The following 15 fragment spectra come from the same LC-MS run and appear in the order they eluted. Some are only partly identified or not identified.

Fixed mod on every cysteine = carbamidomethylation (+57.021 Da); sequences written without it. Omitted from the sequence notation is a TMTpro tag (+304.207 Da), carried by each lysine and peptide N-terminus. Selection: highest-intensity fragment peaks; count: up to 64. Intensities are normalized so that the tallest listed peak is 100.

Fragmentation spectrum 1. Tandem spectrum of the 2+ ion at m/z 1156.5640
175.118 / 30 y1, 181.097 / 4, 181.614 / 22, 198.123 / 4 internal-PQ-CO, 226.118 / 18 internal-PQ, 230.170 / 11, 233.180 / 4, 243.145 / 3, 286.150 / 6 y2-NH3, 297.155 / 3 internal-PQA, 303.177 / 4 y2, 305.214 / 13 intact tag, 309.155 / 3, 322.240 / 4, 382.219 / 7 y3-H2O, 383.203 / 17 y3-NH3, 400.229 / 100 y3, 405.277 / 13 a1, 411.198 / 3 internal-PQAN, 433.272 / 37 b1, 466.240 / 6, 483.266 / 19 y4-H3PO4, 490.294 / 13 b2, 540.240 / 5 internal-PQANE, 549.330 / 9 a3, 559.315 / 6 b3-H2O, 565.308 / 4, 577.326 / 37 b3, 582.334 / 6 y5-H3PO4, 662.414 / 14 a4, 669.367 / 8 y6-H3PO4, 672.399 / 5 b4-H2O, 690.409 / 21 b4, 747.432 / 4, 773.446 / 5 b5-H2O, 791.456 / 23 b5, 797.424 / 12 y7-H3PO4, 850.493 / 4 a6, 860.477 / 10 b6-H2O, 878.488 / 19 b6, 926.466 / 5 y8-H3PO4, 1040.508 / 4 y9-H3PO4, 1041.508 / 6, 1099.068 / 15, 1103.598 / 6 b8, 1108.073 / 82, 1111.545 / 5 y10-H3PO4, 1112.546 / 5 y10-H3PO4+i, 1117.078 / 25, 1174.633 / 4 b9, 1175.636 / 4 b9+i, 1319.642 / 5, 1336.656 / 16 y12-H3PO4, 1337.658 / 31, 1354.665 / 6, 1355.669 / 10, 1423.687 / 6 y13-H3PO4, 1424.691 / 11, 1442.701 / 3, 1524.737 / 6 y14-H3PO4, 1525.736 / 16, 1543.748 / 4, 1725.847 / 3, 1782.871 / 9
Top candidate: QGSITSPQANEQSVT(ph)PQR (confidence 99%)
Precursor error: +0.2 ppm
Bonds covered: 11 of 17
Measured neutral mass: 2311.113 Da
Stretches of unproven order: P7-Q8, N10-T15

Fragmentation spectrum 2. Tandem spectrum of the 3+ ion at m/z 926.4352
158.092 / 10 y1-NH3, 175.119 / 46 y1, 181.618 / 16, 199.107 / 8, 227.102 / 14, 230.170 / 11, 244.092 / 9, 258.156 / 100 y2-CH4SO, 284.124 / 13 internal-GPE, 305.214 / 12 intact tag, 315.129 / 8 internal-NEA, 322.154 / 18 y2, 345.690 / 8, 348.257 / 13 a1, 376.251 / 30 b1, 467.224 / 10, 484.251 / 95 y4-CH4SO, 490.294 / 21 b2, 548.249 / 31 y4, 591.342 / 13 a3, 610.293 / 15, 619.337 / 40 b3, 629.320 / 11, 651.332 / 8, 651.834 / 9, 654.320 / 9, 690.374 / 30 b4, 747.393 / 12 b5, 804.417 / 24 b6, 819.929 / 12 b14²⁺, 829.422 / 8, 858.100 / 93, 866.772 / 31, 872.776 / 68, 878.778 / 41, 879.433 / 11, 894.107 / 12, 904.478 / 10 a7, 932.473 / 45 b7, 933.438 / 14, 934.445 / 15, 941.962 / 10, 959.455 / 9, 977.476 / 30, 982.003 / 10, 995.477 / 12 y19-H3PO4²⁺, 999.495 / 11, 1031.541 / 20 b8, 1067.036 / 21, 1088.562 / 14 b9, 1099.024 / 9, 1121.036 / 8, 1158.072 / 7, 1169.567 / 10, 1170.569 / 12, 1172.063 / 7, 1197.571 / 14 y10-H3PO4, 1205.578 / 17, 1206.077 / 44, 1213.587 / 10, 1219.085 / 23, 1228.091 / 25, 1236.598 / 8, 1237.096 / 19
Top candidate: ANEAGGQVGPEAPRPPETS(ph)PEM(ox)R (confidence 85%); alternatively ANEAGGQVGPEAPRPPET(ph)SPEM(ox)R (confidence 10%)
Localization is not certain.
Precursor error: +0.9 ppm
Bonds covered: 13 of 22
Measured neutral mass: 2776.284 Da
Stretches of unproven order: P10-R14, P15-S19, P20-E21

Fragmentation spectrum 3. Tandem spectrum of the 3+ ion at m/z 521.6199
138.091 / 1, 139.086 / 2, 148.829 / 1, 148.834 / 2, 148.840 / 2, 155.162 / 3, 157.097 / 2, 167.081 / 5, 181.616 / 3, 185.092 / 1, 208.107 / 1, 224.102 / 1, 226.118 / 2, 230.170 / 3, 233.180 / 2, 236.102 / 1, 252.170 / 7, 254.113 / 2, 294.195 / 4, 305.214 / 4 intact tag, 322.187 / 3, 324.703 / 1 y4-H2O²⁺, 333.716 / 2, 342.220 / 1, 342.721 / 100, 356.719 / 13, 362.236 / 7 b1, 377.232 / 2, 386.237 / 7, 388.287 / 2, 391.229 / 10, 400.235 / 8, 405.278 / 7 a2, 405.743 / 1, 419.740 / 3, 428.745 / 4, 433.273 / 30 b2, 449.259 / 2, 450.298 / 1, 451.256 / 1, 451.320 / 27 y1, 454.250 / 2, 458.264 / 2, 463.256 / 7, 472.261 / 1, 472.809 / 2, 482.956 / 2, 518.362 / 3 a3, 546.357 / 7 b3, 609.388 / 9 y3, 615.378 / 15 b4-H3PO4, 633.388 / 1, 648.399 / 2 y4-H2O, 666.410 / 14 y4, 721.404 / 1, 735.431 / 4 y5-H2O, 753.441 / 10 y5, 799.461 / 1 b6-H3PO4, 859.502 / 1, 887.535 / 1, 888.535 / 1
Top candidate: GALS(ph)PSGSAK (confidence 90%); alternatively GALSPS(ph)GSAK (confidence 5%)
Localization is not certain.
Precursor error: +1.1 ppm
Bonds covered: 7 of 9
Measured neutral mass: 1561.838 Da
Stretches of unproven order: S4-P5, S8-A9

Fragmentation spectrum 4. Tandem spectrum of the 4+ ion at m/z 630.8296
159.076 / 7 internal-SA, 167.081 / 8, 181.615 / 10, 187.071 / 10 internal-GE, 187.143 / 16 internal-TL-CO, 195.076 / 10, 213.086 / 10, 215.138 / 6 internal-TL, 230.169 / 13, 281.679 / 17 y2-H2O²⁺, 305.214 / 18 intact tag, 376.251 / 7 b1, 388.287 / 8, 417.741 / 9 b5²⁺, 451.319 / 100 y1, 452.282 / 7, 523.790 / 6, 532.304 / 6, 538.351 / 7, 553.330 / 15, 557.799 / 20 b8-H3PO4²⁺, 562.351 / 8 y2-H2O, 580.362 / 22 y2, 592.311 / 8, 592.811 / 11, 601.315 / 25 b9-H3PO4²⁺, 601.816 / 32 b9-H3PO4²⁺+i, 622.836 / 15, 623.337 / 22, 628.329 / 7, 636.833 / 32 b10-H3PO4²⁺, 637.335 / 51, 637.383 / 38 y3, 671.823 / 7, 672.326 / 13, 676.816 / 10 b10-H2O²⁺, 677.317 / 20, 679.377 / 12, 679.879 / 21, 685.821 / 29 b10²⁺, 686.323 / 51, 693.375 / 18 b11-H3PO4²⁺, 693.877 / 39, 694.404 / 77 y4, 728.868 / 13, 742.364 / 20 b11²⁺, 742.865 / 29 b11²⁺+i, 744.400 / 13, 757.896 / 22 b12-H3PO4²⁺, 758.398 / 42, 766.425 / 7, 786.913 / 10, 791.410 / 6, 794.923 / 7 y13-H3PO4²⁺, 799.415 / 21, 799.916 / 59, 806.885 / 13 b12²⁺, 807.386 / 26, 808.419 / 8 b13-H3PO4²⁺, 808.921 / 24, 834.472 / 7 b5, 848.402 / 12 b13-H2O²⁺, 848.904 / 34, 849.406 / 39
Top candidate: ASQSRPNS(ph)SALETLGGEK (confidence 90%); alternatively ASQSRPNSS(ph)ALETLGGEK (confidence 5%)
Localization is not certain.
Precursor error: +0.6 ppm
Bonds covered: 9 of 17
Measured neutral mass: 2519.289 Da
Stretches of unproven order: S2-R5, P6-A10, T13-L14

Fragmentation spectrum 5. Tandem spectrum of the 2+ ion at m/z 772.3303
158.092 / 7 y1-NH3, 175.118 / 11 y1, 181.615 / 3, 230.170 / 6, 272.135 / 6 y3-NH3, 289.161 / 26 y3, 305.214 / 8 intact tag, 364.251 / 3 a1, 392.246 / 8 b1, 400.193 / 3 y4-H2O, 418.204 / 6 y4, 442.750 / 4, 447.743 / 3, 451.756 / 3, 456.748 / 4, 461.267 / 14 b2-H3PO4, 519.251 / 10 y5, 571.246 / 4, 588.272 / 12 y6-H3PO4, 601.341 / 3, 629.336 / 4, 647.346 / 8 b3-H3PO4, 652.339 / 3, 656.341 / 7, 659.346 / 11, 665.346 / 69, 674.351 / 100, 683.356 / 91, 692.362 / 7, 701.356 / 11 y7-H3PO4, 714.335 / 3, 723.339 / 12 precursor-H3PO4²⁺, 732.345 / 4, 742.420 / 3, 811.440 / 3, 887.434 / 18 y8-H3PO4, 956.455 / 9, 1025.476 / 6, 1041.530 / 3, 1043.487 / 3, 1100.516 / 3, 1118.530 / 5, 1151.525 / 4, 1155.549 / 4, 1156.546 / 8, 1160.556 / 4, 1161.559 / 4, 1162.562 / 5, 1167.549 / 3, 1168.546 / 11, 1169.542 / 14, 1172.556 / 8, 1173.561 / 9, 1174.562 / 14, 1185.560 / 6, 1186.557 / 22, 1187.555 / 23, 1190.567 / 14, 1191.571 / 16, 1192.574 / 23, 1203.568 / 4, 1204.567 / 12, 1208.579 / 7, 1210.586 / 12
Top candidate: SS(ph)WLS(ph)TEGGR (confidence 95%)
Precursor error: +1.2 ppm
Bonds covered: 5 of 9
Measured neutral mass: 1542.646 Da
Stretches of unproven order: S2-S5

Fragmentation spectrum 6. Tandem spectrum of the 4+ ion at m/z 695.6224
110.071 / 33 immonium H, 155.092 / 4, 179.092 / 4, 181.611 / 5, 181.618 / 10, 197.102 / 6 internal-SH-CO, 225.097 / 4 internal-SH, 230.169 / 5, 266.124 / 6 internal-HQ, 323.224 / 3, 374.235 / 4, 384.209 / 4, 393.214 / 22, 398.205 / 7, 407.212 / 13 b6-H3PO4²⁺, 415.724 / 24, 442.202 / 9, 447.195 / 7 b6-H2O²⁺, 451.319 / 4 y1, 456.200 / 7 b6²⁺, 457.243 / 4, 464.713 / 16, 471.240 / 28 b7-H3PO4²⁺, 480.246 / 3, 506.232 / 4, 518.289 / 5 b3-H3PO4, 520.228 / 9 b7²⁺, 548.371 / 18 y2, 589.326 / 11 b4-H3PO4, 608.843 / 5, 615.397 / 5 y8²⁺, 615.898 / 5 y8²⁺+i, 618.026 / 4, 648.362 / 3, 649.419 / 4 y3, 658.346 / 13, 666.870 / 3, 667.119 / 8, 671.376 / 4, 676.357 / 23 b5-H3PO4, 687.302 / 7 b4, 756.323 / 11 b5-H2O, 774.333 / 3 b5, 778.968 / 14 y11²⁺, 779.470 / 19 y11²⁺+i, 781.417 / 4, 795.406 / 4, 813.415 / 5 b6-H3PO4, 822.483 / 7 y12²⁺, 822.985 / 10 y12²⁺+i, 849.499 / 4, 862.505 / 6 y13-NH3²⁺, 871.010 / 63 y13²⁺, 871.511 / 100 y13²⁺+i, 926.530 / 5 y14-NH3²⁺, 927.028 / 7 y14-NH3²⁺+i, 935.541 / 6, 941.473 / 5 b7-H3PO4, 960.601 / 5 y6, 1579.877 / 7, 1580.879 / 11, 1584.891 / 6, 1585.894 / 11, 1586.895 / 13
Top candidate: S(ph)SGASHQPSPTELRPTLTPK (confidence 70%); alternatively SS(ph)GASHQPSPTELRPTLTPK (confidence 25%)
Localization is not certain.
Measured neutral mass: 2778.460 Da

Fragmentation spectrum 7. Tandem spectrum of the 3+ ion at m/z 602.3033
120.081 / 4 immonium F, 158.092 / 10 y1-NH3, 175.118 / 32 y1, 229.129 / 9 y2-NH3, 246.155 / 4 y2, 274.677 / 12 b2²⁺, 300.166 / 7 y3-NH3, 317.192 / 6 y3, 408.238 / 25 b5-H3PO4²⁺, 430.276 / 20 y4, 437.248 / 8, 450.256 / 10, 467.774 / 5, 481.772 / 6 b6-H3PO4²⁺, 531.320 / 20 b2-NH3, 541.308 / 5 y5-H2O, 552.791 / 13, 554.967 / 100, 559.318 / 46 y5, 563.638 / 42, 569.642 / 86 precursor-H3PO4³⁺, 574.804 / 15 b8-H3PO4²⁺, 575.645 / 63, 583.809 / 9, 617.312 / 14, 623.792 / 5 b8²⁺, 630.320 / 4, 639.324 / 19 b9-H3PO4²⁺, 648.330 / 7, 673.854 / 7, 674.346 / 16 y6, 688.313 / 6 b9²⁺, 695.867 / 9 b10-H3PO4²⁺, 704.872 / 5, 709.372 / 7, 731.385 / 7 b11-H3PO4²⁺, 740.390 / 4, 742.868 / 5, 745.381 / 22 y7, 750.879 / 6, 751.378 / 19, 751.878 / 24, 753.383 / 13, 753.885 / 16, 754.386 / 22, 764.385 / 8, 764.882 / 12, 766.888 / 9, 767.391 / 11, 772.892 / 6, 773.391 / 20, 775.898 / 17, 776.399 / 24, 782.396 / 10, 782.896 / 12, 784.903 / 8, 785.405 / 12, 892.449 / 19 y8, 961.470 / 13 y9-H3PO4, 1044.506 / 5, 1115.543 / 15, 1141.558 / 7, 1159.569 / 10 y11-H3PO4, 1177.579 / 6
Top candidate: SRPTS(ph)FADELAAR (confidence 95%)
Precursor error: +2.2 ppm
Bonds covered: 9 of 12
Measured neutral mass: 1803.888 Da
Stretches of unproven order: S1-R2, P3-S5

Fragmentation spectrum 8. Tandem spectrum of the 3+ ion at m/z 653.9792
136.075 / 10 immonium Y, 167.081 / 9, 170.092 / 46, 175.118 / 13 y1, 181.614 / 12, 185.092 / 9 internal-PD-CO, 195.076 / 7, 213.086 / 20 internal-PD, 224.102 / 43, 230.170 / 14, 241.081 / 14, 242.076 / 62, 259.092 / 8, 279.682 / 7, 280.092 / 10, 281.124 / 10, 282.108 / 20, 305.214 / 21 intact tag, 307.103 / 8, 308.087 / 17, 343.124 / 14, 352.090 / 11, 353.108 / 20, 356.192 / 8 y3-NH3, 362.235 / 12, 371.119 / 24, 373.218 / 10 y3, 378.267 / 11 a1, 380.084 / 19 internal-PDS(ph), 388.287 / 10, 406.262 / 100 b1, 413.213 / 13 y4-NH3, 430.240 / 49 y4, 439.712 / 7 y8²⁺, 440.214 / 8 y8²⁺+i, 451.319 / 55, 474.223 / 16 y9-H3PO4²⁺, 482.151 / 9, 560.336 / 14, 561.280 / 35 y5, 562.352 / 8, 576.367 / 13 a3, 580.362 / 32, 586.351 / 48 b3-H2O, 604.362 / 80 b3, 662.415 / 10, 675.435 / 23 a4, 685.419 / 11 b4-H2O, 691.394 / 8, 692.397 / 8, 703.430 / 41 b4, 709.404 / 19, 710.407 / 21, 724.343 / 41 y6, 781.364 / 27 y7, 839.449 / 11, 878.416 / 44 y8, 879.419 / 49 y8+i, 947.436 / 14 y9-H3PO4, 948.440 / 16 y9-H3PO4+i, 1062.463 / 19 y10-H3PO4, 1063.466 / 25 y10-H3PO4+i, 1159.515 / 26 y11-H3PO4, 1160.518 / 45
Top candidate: TPTVPDS(ph)PGYMGPTR (confidence 99%)
Precursor error: +1.2 ppm
Bonds covered: 10 of 14
Measured neutral mass: 1958.916 Da
Stretches of unproven order: P2-T3, P5-S7, P13-T14

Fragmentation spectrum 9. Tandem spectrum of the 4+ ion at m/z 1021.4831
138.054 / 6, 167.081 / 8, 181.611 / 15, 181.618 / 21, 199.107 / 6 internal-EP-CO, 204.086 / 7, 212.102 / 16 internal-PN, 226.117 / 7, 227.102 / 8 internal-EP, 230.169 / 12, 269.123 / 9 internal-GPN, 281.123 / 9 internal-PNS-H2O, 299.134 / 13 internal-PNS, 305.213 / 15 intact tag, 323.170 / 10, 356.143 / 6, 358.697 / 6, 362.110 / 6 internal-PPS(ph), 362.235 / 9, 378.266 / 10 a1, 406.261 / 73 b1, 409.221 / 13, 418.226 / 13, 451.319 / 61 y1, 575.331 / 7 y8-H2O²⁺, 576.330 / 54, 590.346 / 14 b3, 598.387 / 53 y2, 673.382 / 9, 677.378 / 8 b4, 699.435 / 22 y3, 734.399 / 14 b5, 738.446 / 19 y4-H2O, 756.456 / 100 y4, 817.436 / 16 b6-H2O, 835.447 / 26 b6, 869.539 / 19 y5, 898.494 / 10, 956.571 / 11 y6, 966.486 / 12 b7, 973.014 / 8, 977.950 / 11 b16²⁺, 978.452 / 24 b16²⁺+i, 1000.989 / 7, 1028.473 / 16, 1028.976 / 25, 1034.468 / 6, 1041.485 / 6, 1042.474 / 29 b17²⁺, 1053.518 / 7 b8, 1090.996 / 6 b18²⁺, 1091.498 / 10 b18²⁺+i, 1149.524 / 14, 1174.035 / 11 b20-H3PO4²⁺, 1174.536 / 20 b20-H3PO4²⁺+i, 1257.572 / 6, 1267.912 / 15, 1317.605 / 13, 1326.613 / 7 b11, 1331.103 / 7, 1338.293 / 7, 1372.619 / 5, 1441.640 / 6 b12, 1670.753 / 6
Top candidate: TPSSGTMSSADDLDEREPPS(ph)PSETGPNSLGTFK (confidence 90%)
Precursor error: +1.8 ppm
Bonds covered: 18 of 32
Measured neutral mass: 4081.903 Da
Stretches of unproven order: P2-S3, S9-D11, L13-R16, P19-N27

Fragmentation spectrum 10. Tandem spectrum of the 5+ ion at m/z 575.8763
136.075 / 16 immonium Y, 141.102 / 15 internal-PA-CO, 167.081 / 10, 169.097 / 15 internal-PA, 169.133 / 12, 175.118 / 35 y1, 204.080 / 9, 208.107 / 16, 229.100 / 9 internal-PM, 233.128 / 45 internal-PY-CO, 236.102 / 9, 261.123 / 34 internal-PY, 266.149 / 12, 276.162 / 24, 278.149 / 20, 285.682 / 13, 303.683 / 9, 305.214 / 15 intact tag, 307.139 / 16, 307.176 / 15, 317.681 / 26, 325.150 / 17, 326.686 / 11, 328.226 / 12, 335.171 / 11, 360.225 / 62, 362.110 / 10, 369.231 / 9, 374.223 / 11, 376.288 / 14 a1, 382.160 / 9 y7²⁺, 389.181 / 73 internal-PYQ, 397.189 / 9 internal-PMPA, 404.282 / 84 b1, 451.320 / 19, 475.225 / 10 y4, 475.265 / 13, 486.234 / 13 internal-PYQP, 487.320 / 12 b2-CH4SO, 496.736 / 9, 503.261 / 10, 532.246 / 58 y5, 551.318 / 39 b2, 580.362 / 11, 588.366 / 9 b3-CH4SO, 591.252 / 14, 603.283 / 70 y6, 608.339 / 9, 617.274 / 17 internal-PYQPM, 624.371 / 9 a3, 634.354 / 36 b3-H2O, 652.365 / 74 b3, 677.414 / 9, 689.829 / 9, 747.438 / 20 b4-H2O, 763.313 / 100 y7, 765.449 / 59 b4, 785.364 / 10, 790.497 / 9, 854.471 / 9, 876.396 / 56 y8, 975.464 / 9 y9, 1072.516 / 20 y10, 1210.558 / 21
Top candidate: VM(ox)TIPYQPMPASS(ph)PVICAGGQDR (confidence 65%); alternatively VM(ox)TIPYQPMPAS(ph)SPVICAGGQDR (confidence 20%); alternatively VM(ox)TIPY(ph)QPMPASSPVICAGGQDR (confidence 10%)
Localization is not certain.
Measured neutral mass: 2874.345 Da

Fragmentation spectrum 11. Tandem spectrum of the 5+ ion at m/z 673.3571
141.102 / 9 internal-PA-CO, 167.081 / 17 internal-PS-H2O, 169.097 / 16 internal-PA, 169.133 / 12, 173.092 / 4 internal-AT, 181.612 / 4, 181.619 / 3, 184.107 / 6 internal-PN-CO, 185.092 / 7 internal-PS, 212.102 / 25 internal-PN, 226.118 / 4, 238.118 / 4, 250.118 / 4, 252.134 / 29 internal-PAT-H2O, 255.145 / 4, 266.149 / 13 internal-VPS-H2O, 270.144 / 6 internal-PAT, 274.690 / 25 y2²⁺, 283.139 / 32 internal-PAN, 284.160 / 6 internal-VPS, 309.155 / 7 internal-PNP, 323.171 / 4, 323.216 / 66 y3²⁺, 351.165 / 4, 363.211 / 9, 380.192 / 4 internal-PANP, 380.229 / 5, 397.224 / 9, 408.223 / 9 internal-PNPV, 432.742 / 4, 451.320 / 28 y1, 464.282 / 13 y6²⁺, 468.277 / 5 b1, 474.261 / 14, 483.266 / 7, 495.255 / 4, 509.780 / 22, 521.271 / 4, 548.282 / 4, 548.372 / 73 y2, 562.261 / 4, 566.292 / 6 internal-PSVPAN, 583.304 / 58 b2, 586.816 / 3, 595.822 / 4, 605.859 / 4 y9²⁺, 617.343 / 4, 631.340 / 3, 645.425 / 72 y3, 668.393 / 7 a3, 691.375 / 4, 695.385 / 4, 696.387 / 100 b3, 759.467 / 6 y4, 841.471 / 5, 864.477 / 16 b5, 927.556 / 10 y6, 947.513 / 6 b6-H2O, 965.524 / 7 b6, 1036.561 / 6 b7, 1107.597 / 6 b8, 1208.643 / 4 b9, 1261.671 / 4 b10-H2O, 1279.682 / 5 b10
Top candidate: YDIPATAATATS(ph)PTPNPVPSVPANPPK (confidence 65%); alternatively YDIPATAATATSPT(ph)PNPVPSVPANPPK (confidence 20%)
Localization is not certain.
Measured neutral mass: 3361.749 Da

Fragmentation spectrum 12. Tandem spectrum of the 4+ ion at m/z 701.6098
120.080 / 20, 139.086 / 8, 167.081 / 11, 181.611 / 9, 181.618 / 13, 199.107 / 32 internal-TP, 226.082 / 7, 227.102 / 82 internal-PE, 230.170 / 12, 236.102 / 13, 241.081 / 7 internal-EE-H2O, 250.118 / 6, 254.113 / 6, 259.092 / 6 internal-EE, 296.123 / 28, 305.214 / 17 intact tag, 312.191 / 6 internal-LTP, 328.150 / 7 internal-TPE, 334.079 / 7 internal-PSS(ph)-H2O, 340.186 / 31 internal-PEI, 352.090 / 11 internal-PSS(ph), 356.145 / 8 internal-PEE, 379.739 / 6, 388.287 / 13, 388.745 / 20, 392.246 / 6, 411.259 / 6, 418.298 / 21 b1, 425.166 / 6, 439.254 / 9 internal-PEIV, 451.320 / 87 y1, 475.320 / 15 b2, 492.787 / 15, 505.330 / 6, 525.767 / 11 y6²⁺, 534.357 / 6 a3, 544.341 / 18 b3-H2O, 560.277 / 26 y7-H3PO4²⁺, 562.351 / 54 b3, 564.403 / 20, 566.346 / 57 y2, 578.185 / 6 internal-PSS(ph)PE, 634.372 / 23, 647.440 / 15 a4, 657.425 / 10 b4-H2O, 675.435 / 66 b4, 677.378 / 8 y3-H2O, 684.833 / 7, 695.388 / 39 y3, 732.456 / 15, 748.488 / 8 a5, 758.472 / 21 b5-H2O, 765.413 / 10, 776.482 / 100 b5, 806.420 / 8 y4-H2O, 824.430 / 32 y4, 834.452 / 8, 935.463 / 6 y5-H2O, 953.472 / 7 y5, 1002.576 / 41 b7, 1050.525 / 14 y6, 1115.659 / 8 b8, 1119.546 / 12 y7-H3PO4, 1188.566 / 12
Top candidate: LGSLTPEIVSTPSS(ph)PEEEDK (confidence 75%); alternatively LGSLTPEIVST(ph)PSSPEEEDK (confidence 10%); alternatively LGSLTPEIVS(ph)TPSSPEEEDK (confidence 5%)
Localization is not certain.
Measured neutral mass: 2802.410 Da

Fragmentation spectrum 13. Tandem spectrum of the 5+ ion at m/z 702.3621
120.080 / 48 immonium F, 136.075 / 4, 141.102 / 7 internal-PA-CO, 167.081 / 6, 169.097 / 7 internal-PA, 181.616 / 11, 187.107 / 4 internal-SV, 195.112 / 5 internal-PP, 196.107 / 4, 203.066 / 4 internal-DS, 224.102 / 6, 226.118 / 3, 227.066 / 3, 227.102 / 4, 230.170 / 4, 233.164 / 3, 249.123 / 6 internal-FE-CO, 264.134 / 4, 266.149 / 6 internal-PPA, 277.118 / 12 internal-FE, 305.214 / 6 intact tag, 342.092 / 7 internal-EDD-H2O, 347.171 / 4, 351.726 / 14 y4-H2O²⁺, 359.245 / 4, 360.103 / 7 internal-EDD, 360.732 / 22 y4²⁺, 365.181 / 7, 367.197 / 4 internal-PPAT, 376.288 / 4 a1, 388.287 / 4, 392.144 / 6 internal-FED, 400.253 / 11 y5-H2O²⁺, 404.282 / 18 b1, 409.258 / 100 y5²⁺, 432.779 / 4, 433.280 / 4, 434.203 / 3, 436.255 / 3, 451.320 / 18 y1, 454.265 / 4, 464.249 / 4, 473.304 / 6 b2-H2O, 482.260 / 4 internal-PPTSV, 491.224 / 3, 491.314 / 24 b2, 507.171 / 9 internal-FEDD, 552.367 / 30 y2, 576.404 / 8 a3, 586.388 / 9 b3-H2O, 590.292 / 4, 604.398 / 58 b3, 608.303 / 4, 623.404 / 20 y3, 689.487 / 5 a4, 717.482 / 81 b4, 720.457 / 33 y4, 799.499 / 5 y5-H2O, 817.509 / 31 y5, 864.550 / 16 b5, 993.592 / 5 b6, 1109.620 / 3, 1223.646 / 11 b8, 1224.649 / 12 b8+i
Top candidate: VSLLFEDDVDSGGSLFGS(ph)PPTSVPPATK (confidence 45%); alternatively VSLLFEDDVDSGGSLFGSPPTS(ph)VPPATK (confidence 15%); alternatively VSLLFEDDVDS(ph)GGSLFGSPPTSVPPATK (confidence 10%); alternatively VSLLFEDDVDSGGS(ph)LFGSPPTSVPPATK (confidence 10%); alternatively anything else (confidence 20%)
Localization is not certain.
Measured neutral mass: 3506.774 Da

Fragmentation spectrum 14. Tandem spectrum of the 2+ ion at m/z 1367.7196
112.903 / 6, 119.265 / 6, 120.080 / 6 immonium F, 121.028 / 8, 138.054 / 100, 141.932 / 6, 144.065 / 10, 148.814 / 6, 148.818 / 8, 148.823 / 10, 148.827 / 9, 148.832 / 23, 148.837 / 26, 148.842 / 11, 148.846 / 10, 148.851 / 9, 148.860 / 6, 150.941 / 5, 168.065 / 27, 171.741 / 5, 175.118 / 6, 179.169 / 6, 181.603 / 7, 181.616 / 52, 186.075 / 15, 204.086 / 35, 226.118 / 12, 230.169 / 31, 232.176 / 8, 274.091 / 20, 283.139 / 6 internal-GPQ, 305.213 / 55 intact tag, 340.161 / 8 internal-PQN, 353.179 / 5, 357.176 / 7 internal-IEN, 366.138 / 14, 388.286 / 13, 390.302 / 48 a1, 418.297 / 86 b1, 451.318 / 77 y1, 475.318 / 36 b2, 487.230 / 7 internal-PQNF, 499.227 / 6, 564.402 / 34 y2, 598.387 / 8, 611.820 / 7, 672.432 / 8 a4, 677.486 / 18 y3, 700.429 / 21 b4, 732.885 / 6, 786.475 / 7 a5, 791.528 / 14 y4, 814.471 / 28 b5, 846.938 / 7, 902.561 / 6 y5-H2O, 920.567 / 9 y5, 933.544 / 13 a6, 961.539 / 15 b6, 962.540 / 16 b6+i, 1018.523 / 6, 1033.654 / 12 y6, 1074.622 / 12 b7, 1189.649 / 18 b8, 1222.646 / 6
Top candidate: LGPQNFIDET(ph)SDIENLLK (confidence 50%); alternatively LGPQNFIDETS(ph)DIENLLK (confidence 45%)
Localization is not certain.
Measured neutral mass: 2733.425 Da

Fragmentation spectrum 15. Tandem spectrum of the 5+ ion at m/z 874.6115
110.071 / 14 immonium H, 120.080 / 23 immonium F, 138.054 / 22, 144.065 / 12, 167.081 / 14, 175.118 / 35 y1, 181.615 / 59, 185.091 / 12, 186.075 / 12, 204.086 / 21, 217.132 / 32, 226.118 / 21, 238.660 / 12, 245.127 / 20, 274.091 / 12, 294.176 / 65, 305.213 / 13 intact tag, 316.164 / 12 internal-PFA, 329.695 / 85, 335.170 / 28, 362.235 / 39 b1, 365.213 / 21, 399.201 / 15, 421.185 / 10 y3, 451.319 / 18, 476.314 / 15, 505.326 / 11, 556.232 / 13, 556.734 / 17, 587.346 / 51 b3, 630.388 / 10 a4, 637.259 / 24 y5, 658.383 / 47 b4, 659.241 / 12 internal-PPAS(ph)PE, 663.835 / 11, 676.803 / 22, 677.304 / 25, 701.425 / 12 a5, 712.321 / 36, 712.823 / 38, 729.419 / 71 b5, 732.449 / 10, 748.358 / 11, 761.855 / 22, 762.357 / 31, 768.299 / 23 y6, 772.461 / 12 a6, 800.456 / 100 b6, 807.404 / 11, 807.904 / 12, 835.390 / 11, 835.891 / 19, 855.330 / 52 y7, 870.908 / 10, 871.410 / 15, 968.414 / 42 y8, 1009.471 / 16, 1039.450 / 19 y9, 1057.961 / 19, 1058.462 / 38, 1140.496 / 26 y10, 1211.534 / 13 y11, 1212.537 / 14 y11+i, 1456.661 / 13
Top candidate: GPQAAAPPAS(ph)PEPFAHIQAVFAGSDDPFATALSMSEMDR (confidence 85%); alternatively anything else (confidence 15%)
Precursor error: +0.4 ppm
Bonds covered: 14 of 38
Measured neutral mass: 4368.021 Da
Stretches of unproven order: P2-Q3, P7-F28, S35-E36, M37-D38

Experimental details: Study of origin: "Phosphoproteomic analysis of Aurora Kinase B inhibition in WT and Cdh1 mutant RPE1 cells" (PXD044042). The sample was sourced from Homo sapiens. The study asks how inhibition of Aurora kinase B with barasertib changes protein phosphorylation in wild-type and Cdh1 mutant RPE1 cells. Conditions were multiplexed with TMT16 labelling, and phosphopeptides were enriched and analysed; both runs hold the pooled labelled mix. Conditions of this sample: strain: RPE1; material: cells; tmt mix: wild type and Cdh1 mutant, barasertib and untreated. Proteins were cut into peptides with trypsin. Which instrument and fragmentation? Orbitrap Eclipse and HCD.